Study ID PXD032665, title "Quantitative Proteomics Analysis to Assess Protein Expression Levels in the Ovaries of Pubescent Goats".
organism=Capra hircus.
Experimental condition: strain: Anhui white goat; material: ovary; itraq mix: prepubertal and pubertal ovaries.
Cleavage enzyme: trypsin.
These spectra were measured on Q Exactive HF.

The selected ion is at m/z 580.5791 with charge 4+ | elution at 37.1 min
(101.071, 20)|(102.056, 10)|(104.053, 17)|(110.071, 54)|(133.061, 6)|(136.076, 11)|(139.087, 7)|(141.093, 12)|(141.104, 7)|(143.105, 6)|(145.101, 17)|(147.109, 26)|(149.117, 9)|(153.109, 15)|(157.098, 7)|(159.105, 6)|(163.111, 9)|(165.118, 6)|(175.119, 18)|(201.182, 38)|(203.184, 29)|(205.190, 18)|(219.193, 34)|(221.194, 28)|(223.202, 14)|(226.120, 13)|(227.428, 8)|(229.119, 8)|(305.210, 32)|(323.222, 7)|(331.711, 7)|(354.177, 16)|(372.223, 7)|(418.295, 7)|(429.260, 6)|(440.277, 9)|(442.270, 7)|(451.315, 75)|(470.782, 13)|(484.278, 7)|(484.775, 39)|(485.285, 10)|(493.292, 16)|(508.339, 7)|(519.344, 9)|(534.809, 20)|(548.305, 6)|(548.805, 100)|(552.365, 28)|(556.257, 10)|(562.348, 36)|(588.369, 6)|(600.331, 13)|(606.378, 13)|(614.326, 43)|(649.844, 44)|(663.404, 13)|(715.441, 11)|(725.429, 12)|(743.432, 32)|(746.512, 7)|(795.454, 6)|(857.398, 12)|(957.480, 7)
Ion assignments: [(101.071, "imm. Q"), (104.053, "imm. M"), (110.071, "imm. H"), (226.120, "int(PQ)"), (229.119, "int(LD)"), (305.210, "intact tag"), (331.711, "y3-H2O(2+)"), (354.177, "int(PQQ)"), (372.223, "b4(2+)"), (451.315, "y1"), (484.775, "b6(2+)"), (519.344, "b2"), (548.805, "b7(2+)"), (552.365, "y2"), (556.257, "int(PQQMA)"), (588.369, "b3-H2O"), (606.378, "b3"), (614.326, "b8(2+)"), (649.844, "b9(2+)"), (663.404, "y3-NH3"), (715.441, "a4"), (725.429, "b4-H2O"), (743.432, "b4"), (795.454, "y4")]
Assignment: (itraq8)-TLSHPQQMALLDQTK(itraq8) (firm, 99%)
Molecular formula: C87[13C]14H171N27[15N]2O30S; Error: -0.2 ppm; Explained intensity: 54%; Bonds covered: 10 of 14; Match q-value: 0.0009; Order taken from the database: T1-L2, P5-Q6, D12-Q13